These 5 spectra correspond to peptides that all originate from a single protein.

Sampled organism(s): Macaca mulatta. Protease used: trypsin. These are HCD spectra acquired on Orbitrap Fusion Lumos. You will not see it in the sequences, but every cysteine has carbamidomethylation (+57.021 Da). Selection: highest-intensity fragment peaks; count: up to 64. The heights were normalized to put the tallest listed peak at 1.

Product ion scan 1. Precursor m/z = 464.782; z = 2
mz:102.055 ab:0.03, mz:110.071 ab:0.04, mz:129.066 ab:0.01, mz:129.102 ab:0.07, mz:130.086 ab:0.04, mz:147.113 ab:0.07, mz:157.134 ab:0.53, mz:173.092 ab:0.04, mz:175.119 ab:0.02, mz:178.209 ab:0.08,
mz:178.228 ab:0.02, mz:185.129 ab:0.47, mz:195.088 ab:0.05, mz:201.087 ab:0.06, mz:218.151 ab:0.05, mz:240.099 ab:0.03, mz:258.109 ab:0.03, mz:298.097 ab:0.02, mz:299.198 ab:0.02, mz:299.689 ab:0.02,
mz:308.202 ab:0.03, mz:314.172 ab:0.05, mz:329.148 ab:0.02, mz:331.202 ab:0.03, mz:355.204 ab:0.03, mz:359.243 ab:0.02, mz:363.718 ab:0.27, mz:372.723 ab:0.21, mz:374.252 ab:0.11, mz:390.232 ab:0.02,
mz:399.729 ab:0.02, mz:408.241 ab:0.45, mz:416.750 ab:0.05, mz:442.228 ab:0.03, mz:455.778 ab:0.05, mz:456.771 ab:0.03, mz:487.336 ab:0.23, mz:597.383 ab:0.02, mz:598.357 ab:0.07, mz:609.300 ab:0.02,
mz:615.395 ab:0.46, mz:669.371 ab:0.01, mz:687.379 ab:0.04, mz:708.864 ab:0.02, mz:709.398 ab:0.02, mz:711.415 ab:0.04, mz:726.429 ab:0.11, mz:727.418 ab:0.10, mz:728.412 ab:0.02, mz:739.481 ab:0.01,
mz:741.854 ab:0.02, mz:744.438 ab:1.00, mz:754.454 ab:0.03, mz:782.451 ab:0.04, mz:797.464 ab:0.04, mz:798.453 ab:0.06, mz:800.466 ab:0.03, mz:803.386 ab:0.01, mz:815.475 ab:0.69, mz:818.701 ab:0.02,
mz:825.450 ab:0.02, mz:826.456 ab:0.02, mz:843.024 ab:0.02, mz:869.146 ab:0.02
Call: LAEQLRAK
Estimated probability: 0.99
Interpreted peaks:
mz,ion
744.438,y6
815.475,y7
157.134,a2
185.129,b2
615.395,y5
408.241,y7(2+)
363.718,y6-18(2+)
487.336,y4
372.723,y6(2+)
726.429,y6-18
374.252,y3
727.418,y6-17
129.102,y1-18
147.113,y1
798.453,y7-17
201.087,internal AE
314.172,b3
218.151,y2
455.778,precursor-18(2+)
173.092,internal AE-28
797.464,y7-18
711.415,b6
130.086,y1-17
782.451,b7
102.055,Imm-E
442.228,b4
308.202,y5(2+)
258.109,internal EQ
754.454,a7
240.099,internal EQ-18
399.729,y7-17(2+)
299.689,y5-17(2+)
329.148,internal AEQ

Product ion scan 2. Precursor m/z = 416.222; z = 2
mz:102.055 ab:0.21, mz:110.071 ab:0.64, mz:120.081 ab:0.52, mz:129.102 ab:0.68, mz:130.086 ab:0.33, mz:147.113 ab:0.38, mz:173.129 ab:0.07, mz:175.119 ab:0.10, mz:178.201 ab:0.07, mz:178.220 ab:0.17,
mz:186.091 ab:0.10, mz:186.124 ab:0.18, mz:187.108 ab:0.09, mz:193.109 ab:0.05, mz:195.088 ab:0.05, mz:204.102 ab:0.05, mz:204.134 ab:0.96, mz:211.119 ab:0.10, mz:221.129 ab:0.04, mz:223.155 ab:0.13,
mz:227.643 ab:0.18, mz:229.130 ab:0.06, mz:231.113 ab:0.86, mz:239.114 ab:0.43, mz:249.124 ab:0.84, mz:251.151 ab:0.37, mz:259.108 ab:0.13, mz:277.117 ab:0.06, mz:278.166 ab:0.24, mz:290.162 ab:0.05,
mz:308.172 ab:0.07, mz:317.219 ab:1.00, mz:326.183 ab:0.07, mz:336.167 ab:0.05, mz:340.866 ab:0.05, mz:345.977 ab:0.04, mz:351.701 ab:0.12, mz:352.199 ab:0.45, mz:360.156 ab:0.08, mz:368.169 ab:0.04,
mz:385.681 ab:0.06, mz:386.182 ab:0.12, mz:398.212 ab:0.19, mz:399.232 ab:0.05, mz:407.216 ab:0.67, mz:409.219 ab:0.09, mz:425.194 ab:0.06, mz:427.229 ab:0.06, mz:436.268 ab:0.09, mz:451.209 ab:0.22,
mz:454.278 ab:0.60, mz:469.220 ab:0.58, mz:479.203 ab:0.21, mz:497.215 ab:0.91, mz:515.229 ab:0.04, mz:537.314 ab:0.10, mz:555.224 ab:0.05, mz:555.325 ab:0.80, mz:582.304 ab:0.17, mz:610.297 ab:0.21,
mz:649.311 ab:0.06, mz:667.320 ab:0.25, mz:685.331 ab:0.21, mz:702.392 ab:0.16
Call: EFTHLGK
Estimated probability: 0.99
Interpreted peaks:
mz,ion
317.219,y3
204.134,y2
497.215,b4-18
249.124,a2
555.325,y5
129.102,y1-18
407.216,precursor-18(2+)
110.071,Imm-H
454.278,y4
120.081,Imm-F
352.199,internal THL
239.114,internal TH
147.113,y1
251.151,internal HL
130.086,y1-17
667.320,b6-18
278.166,y5(2+)
685.331,b6
610.297,b5-18
102.055,a1
186.124,y2-18
227.643,y4(2+)
702.392,y6
223.155,internal HL-28
259.108,b2-18
351.701,y6(2+)
386.182,internal FTH
211.119,internal TH-28
537.314,y5-18
409.219,internal THLG
187.108,y2-17
436.268,y4-18
360.156,b3-18
308.172,internal HLG
277.117,b2
515.229,b4

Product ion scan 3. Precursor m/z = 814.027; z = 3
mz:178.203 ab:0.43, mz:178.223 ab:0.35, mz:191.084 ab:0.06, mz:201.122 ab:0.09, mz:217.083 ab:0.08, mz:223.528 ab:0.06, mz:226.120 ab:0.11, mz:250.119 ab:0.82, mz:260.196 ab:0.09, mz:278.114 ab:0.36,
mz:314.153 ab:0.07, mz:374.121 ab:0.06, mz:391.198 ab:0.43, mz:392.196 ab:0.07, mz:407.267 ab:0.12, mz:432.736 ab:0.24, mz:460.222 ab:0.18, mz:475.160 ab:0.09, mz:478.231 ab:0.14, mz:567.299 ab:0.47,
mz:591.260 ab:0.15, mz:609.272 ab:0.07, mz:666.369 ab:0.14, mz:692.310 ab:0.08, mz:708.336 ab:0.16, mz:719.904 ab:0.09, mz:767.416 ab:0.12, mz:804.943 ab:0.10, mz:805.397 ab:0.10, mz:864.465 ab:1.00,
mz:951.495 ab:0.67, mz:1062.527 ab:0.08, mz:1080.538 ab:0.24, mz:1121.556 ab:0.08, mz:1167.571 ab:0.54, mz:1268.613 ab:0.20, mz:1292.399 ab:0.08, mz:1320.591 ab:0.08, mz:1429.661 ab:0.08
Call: NYLSMVGSCCTSESPTVCFLK
Estimated probability: 0.99
Interpreted peaks:
mz,ion
864.465,y7
250.119,a2
951.495,y8
1167.571,y10
567.299,y4
391.198,b3
278.114,b2
1080.538,y9
432.736,y7(2+)
1268.613,y11
460.222,b4-18
708.336,b6
591.260,b5-18
666.369,y5
478.231,b4
407.267,y3
767.416,y6
201.122,internal LS
260.196,y2
1062.527,y9-18
217.083,internal SE
609.272,b5

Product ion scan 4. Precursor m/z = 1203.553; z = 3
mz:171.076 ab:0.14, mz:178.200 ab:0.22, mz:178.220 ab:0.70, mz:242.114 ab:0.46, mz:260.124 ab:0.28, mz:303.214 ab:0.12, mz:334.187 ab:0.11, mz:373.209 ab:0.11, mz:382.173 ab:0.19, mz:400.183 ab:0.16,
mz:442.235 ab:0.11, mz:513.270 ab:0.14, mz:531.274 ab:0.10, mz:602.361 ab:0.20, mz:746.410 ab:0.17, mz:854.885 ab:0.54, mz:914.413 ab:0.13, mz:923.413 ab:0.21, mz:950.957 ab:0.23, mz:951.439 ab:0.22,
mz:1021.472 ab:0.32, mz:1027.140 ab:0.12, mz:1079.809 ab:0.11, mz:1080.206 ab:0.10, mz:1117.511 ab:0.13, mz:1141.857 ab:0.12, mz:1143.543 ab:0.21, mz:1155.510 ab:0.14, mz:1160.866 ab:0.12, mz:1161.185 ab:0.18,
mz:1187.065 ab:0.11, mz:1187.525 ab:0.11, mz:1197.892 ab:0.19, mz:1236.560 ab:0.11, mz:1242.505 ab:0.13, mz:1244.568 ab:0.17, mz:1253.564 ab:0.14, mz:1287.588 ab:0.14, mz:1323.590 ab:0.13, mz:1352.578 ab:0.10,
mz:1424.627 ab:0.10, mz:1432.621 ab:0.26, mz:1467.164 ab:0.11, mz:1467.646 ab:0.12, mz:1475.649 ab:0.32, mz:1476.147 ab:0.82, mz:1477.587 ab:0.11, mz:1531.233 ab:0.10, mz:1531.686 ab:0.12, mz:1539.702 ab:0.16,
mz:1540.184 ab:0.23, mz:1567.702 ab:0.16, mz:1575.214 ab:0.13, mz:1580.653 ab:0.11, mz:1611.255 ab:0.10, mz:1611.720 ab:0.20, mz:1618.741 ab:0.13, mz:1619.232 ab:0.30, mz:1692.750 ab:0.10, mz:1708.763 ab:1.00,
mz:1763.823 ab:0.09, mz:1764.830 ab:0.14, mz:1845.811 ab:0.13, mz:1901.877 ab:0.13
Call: TSALSAKSCESNSPFPVHPGTAECCTTEGLERK
Estimated probability: 0.99
Interpreted peaks:
mz,ion
1708.763,y15
1476.147,y26(2+) M+1
854.885,y15(2+)
242.114,b3-18
1021.472,y18(2+)
1475.649,y26(2+)
1619.232,y29(2+) M+1
260.124,b3
950.957,b18(2+)
923.413,y16(2+)
1143.543,y20(2+)
1611.720,y14
602.361,y5
1197.892,precursor-17(3+)
746.410,b8
1567.702,b15
1539.702,y27(2+)
171.076,b2-18
1764.830,b17 M+1
1253.564,y10
1287.588,y23(2+)
513.270,b6-18
1323.590,b13
1575.214,y28(2+)
1618.741,y29(2+)
1845.811,y16
914.413,y16-18(2+)
303.214,y2
334.187,internal PVH
1187.065,y21(2+)
373.209,b4
442.235,b5-18
1236.560,b12
531.274,b6
1763.823,b17

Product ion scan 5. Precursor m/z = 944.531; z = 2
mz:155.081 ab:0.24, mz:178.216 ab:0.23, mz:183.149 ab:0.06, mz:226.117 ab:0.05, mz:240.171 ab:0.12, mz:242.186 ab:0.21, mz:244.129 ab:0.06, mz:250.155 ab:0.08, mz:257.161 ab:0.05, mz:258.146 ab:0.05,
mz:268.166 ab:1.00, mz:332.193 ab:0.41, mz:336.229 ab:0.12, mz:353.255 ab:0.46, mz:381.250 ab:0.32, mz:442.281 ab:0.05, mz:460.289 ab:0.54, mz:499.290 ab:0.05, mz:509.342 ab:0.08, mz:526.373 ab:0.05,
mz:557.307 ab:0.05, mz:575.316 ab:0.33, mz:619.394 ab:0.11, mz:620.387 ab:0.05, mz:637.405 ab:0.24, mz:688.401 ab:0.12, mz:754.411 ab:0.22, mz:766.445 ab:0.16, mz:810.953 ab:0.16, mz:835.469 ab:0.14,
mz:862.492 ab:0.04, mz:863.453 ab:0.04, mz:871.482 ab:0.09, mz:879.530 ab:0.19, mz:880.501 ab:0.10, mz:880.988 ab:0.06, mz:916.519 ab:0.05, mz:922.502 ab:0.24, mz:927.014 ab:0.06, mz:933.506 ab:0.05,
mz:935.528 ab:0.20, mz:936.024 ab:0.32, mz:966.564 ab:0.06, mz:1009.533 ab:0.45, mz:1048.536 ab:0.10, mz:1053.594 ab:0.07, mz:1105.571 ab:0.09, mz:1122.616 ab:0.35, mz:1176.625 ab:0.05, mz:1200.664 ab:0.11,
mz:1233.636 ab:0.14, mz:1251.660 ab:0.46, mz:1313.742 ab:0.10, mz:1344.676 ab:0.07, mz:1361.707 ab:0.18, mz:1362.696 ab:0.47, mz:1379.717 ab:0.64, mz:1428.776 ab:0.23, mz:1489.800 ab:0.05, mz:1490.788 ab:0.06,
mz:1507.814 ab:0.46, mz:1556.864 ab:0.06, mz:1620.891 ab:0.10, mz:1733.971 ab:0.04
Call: GPLLKQELSSFIDKGQK
Estimated probability: 0.99
Interpreted peaks:
mz,ion
268.166,b3
1379.717,y12
460.289,y4
1362.696,y12-17
353.255,a4
1507.814,y13
1251.660,y11
1009.533,y9
332.193,y3
1122.616,y10
575.316,y5
936.024,precursor-17(2+)
381.250,b4
637.405,b6
155.081,b2
922.502,y8
1428.776,b13
754.411,y13(2+)
242.186,internal LK
935.528,precursor-18(2+)
879.530,b8
1361.707,y12-18
766.445,b7
810.953,y14(2+)
835.469,y7
688.401,y6
240.171,a3
619.394,b6-18
1200.664,b11
1313.742,b12
1620.891,y14
871.482,b16(2+)
509.342,b5
250.155,b3-18
1053.594,b10
1556.864,b14
244.129,internal DK
966.564,b9
1490.788,y13-17
442.281,y4-18
258.146,y2-17
1489.800,y13-18
257.161,y2-18
499.290,internal LKQE
557.307,y5-18
1733.971,y15

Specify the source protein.
Vitamin D-binding protein (GC, F6WR51).

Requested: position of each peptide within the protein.
EFTHLGK (47-53), TSALSAKSCESNSPFPVHPGTAECCTTEGLERK (104-136), NYLSMVGSCCTSESPTVCFLK (197-217), GPLLKQELSSFIDKGQK (405-421), LAEQLRAK (438-445).

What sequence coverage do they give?
The coverage comes to 86 of 509 residues, or 17%.